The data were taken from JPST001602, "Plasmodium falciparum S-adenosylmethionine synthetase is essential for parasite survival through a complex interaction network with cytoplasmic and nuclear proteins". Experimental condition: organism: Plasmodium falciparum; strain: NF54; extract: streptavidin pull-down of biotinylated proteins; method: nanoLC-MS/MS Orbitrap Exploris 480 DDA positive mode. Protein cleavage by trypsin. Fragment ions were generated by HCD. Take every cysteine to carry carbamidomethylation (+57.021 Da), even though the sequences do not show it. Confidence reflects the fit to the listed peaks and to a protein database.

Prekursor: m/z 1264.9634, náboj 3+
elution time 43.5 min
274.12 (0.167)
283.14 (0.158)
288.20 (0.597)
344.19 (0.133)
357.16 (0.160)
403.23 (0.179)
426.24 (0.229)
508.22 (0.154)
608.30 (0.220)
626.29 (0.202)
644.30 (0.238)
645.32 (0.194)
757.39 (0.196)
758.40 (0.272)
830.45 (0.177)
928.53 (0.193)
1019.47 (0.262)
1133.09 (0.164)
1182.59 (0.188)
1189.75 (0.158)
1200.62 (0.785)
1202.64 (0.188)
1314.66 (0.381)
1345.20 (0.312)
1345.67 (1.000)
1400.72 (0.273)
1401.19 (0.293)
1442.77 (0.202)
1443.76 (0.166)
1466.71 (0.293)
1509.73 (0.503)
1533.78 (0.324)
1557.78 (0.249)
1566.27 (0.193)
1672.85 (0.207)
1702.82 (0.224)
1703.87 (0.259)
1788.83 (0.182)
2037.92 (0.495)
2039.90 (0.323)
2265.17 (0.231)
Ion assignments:
y2 +LR 288.20
y3 +D 403.23
y6 +QLW 830.45
y9 +PCL 1200.62
y10 +N 1314.66
y11 +K 1442.77
y12 +D 1557.78
y16 2037.92
y16²⁺ 1019.47
y25²⁺ 1509.73
y26²⁺ +L 1566.27
y28²⁺ +SW 1702.82
b24²⁺ 1345.67
y9-H2O 1182.59
b6-H2O 644.30
b7-H2O 757.39
internal SW 274.12
internal PTQV 426.24
Candidate: TSSLSWLSNQPTQVLISYDDDKNPCLQLWDLR
Certainty: 90%
Runners-up: none in contention
Monoisotopic mass: 3791.8465 Da
Mass error: +5.8 ppm
Intensity explained: 55%
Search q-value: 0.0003
Residues the ladder does not order: T1-L4, S5-W6, S8-I16, S17-D20, C25-L26, Q27-W29, L31-R32